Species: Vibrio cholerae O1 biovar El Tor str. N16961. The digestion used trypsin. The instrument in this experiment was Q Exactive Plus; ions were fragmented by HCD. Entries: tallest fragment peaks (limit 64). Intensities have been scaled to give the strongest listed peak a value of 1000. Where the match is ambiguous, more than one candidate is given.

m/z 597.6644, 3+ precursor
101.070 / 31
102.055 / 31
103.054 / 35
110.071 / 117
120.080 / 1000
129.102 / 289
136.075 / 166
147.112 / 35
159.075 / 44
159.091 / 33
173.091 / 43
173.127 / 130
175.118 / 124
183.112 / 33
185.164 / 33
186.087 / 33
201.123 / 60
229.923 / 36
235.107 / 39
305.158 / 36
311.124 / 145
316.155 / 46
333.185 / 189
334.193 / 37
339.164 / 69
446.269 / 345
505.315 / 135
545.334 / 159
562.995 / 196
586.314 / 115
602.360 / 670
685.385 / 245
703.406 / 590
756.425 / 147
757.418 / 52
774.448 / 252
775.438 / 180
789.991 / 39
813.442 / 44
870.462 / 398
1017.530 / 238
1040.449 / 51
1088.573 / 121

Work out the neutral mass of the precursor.
The neutral mass is 1789.971 Da, from (m/z − 1.00728) × 3.

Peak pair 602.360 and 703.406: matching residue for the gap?
The step is 101.046; threonine (T) has residue mass 101.048 and matches it.

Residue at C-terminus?
Arginine, R.

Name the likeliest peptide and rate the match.
KASIEGVAGGFATGVLSAR
Est. probability: 99%
Close rivals: none in contention

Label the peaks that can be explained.
102.055: imm(E) | 120.080: imm(F) | 159.075: internal-AS | 173.091: internal-AT | 173.127: internal-SI-CO | 175.118: y1 | 183.112: b2-NH3 | 186.087: internal-AGG | 201.123: internal-SI | 316.155: y3-NH3 | 333.185: y3 | 334.193: b7-H2O++ | 446.269: y4 | 545.334: y5 | 586.314: b6 | 602.360: y6 | 685.385: b7 | 703.406: y7 | 756.425: b8 | 757.418: y8-NH3 | 774.448: y8 | 813.442: b9 | 870.462: b10 | 1017.530: b11 | 1088.573: b12

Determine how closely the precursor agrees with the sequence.
Computed m/z 597.6635, giving +1.5 ppm error.

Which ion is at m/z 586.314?
The m/z 586.314 peak is b6, meaning the first 6 residues (KASIEG), charge 1+.

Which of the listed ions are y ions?
y1, y3, y4, y5, y6, y7 and y8.